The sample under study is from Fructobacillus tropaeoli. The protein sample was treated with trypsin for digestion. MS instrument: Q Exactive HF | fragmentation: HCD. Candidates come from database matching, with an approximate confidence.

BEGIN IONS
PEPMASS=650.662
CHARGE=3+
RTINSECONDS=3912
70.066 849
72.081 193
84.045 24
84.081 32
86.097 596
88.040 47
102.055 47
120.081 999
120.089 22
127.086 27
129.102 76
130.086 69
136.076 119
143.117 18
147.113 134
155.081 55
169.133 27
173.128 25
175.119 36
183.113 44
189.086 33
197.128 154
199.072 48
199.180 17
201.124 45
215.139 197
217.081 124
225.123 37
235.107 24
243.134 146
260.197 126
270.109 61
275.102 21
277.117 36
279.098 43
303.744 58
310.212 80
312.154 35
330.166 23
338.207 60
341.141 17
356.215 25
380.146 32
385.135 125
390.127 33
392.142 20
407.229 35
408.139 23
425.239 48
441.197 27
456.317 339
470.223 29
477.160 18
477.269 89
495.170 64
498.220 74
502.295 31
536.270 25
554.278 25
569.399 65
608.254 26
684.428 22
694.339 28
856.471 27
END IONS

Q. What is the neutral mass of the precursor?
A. Multiplying (m/z − 1.00728) by 3 gives a neutral mass of 1948.964 Da.

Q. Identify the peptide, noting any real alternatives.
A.
  ELLSEYDFPGDDIPVIK: 99%

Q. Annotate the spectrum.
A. 70.066 (immonium P); 72.081 (immonium V); 84.045 (immonium E-H2O); 84.081 (immonium K-NH3); 86.097 (immonium L/I); 88.040 (immonium D); 102.055 (a1); 120.081 (immonium F); 127.086 (int. PG-CO); 129.102 (y1-H2O); 130.086 (y1-NH3); 136.076 (immonium Y); 147.113 (y1); 155.081 (int. PG); 169.133 (int. PV-CO); 173.128 (int. LS-CO); 183.113 (int. LS-H2O); 189.086 (int. SE-CO); 197.128 (int. PV); 199.072 (int. SE-H2O); 201.124 (int. LS); 215.139 (a2); 217.081 (int. SE); 225.123 (b2-H2O); 243.134 (b2); 260.197 (y2); 270.109 (int. PGD); 279.098 (int. YD); 310.212 (int. IPV); 312.154 (int. LSE-H2O); 330.166 (int. LSE); 338.207 (b3-H2O); 356.215 (b3); 380.146 (int. SEY); 385.135 (int. PGDD); 390.127 (int. EYD-H2O); 408.139 (int. EYD); 425.239 (b4-H2O); 441.197 (int. DDIP); 456.317 (y4); 477.269 (y9++); 495.170 (int. SEYD); 498.220 (int. PGDDI); 554.278 (b5-H2O); 569.399 (y5); 684.428 (y6); 856.471 (y8)